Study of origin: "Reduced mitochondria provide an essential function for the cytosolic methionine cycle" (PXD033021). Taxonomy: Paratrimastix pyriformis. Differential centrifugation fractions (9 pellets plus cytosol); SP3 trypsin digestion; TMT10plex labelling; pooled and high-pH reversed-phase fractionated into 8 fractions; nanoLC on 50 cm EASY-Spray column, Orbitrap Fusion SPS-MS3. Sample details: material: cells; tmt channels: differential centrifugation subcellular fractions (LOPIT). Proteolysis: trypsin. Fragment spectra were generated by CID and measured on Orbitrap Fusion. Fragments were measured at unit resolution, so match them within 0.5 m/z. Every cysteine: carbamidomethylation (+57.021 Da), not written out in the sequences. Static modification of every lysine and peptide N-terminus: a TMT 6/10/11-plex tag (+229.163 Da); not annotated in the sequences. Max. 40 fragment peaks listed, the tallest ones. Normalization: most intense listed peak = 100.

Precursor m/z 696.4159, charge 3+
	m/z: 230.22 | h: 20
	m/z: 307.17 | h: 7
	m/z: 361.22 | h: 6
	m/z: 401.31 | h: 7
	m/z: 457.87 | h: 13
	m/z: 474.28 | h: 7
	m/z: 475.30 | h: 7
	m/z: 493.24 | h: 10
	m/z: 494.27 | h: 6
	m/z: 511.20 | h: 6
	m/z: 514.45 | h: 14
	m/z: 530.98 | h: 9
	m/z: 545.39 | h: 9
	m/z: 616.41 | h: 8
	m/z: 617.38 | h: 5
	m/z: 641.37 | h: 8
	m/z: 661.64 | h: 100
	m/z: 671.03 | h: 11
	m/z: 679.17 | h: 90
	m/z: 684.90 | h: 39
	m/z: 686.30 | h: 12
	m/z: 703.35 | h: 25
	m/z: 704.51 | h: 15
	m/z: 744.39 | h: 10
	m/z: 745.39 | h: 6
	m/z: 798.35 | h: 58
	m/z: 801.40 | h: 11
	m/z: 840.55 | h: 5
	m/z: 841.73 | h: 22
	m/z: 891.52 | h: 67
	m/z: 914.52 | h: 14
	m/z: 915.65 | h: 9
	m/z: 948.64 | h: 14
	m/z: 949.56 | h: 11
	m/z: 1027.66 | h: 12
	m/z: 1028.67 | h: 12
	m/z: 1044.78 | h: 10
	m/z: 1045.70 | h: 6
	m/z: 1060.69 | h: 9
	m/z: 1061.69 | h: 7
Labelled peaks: 307.17 is y3; 493.24 is y5; 703.35 is y7; 1060.69 is y8; 530.98 is y8²⁺; 361.22 is b1; 474.28 is b2; 545.39 is b3; 616.41 is b4; 744.39 is b5; 801.40 is b6; 401.31 is b6²⁺; 914.52 is b7; 457.87 is b7²⁺; 1027.66 is b8; 514.45 is b8²⁺; 798.35 is b11²⁺; 841.73 is b12²⁺; 891.52 is b13²⁺; 686.30 is y7-NH3; 704.51 is y7 13C; 745.39 is b5 13C; 915.65 is b7 13C; 1061.69 is y8 13C
Peptide: MLAAQGLIKPISVNSS
Estimated confidence: secure
Next best: none
Chemical formula: C87[13C]8H165N21[15N]2O26S
Precursor error: +1.6 ppm
Intensity explained: 51%
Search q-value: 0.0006
Taxon: Paratrimastix pyriformis
Neutral mass: 2086.226 Da
Peptide ends: one end was not made by the enzyme
Residues the ladder does not order: P10-I11, N14-S16